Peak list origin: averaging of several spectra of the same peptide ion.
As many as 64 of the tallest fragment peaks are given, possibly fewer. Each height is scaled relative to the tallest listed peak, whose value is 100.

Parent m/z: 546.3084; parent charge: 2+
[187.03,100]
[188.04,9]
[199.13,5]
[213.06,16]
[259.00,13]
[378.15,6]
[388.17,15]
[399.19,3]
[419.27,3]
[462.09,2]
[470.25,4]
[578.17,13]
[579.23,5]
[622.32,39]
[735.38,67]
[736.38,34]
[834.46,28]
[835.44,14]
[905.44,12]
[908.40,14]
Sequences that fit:
- DAAVLSFIQK 0.99
Chemical formula: C50H82N12O15 | Order taken from the database: D1-A2, S6-F7, I8-K10
Ion assignments: 388.17: y3+, 622.32: y5+, 735.38: y6+, 834.46: y7+, 905.44: y8+, 187.03: b2+, 470.25: b5+, 736.38: y6+ isotope, 835.44: y7+ isotope

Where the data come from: Material from Zea mays was analysed. Peptide fragmentation: HCD. The fragment scans are low resolution (about ±0.5 m/z).